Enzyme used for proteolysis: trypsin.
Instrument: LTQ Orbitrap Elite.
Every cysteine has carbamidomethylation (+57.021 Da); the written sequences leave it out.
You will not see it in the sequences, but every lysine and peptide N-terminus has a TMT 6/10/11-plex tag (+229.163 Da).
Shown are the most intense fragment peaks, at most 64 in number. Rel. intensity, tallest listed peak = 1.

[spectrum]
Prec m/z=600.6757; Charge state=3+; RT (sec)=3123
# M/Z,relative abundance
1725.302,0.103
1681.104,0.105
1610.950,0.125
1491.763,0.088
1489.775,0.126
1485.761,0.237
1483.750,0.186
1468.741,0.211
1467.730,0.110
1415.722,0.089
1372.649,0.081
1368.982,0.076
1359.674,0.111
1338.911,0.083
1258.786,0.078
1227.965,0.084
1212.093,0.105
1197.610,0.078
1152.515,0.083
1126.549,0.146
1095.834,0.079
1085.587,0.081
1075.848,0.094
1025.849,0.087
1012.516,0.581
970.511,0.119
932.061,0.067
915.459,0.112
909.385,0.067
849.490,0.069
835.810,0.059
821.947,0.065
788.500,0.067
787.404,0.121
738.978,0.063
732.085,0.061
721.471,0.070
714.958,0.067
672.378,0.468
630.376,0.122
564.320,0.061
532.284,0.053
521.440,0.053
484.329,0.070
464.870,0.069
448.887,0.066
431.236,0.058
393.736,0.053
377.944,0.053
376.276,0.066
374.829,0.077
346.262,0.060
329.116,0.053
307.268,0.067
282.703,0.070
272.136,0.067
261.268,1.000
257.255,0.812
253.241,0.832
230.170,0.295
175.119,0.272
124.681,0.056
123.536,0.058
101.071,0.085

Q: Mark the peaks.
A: 175.119 is y(1), 431.236 is y(4), 672.378 is y(6), 787.404 is y(7), 915.459 is y(8), 1012.516 is y(9), 1126.549 is y(10), 788.500 is b(3), 272.136 is y(2)-17, 101.071 is immonium Q, 230.170 is tag ion

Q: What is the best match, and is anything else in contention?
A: {"SKNPQDLQAANR": "firm"}

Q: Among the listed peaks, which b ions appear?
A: b3.

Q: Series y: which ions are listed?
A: y1, y4, y6, y7, y8, y9 and y10.

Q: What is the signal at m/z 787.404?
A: m/z 787.404 represents y(7), namely the last 7 residues (DLQAANR), charge 1+.

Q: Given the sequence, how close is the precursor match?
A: The calculated m/z is 600.6758, so the error is -0.1 ppm.